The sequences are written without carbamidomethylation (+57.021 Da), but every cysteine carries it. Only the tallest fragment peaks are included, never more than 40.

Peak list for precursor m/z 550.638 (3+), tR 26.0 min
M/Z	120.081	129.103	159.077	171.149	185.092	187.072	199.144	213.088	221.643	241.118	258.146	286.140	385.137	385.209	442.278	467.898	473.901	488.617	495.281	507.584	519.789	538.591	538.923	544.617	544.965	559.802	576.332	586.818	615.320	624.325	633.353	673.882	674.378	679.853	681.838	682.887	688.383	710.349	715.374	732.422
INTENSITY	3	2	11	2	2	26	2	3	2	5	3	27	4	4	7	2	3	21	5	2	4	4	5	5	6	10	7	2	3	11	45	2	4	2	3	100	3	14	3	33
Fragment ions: y1-H2O+ 129.103; a2+ 159.077; internal-VV-CO 171.149; b2+ 187.072; internal-VV 199.144; a3+ 258.146; b3+ 286.140; b4+ 385.209; y13+++ 488.617; y9++ 519.789; p-NH3+++ 544.965; y10++ 576.332; y11++ 633.353; y12-H2O++ 673.882; y12-NH3++ 674.378; y12++ 682.887; y13++ 732.422
Top candidate: DAVVNLNVHGEKINK, 90%
Molecular formula: C71H120N22O23 | Calculated monoisotopic mass: 1648.8897 Da | Share of listed intensity explained: 74% | Backbone bonds with an ion: 5 of 14 | Order not fixed by the main ion series: D1-A2, N7-K15

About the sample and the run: Conditions of this sample: run type: standard. Fragmentation | HCD. The sample consists of synthetic peptides.